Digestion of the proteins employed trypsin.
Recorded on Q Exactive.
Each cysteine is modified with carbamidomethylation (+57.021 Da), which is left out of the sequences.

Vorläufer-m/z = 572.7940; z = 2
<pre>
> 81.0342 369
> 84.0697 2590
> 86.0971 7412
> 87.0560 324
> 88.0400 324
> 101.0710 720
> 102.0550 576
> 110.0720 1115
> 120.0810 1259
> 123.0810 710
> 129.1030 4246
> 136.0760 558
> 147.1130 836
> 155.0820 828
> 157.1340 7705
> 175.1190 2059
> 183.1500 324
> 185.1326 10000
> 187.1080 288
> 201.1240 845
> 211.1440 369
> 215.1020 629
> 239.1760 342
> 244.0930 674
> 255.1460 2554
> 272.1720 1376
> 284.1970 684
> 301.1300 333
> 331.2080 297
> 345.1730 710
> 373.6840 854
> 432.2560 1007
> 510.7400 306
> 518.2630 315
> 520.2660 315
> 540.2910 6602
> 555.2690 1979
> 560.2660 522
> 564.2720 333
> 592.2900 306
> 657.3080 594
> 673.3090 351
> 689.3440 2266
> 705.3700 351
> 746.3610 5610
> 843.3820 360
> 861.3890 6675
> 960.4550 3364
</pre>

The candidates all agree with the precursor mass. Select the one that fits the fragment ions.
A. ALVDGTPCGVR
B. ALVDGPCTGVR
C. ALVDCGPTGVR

Option B. In terms of matched b and y ions, the counts are 9 for A, 11 for B and 8 for C.

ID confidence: firm, 99%
Fragment annotation: 86.0971: imm(L/I), 88.0400: imm(D), 155.0820: internal-GP, 157.1340: a2+, 175.1190: y1+, 187.1080: internal-VD-CO, 215.1020: internal-VD, 284.1970: b3+, 331.2080: y3+, 345.1730: y6++, 373.6840: y7++, 432.2560: y4+, 592.2900: y5+, 689.3440: y6+, 746.3610: y7+, 843.3820: y8-H2O+, 861.3890: y8+, 960.4550: y9+